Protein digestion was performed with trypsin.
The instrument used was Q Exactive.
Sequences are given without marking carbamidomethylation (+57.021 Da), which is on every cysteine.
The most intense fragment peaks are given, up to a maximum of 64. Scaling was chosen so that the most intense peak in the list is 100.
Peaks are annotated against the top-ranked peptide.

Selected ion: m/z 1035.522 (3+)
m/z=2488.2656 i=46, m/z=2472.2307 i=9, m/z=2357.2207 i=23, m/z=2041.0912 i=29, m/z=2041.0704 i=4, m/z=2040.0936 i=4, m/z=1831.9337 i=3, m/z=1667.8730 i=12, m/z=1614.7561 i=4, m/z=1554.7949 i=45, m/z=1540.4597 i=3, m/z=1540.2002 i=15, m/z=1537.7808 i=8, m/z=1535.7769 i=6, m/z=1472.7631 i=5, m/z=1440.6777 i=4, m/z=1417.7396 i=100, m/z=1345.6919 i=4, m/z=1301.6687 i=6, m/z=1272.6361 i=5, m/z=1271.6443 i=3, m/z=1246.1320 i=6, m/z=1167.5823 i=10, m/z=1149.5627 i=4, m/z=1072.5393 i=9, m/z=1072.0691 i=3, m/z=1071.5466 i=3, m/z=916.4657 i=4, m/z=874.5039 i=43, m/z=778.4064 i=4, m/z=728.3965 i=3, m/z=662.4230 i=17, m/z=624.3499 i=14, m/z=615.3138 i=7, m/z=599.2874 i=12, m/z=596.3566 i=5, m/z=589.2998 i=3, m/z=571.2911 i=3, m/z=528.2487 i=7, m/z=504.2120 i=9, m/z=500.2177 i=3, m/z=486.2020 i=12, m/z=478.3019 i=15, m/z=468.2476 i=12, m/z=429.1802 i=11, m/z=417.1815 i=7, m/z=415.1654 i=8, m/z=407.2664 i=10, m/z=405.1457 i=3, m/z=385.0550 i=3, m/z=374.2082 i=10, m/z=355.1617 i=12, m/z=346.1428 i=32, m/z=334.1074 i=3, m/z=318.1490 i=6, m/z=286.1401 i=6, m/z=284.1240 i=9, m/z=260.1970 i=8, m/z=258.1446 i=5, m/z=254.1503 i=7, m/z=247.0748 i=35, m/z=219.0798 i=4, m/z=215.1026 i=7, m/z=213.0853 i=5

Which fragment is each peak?
260.1970 y2, 407.2664 y3, 478.3019 y4, 662.4230 y6, 874.5039 y8, 1417.7396 y13, 1554.7949 y14, 1667.8730 y15, 2041.0912 y18, 2357.2207 y21, 2488.2656 y22, 247.0748 b2, 346.1428 b3, 417.1815 b4, 504.2120 b5, 1537.7808 y14-NH3, 486.2020 b5-H2O, 599.2874 b6-H2O, 219.0798 a2, 318.1490 a3, 213.0853 internal PD, 215.1026 internal DV, 258.1446 internal VAS, 284.1240 internal PDA, 286.1401 internal DVA, 374.2082 internal PLY, 468.2476 internal PDALA, 615.3138 internal PDALAF, 624.3499 internal PLYIH

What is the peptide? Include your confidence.
MDVASIMTNTPLYIHPEMSVPDALAFLK, probability 99%

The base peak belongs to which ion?
m/z 1417.7396 is y13: the last 13 residues (PEMSVPDALAFLK), charge 1+.

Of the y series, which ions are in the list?
y2, y3, y4, y6, y8, y13, y14, y15, y18, y21 and y22.

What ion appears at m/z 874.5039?
You are looking at y8 at m/z 874.5039, which corresponds to the last 8 residues (PDALAFLK), charge 1+.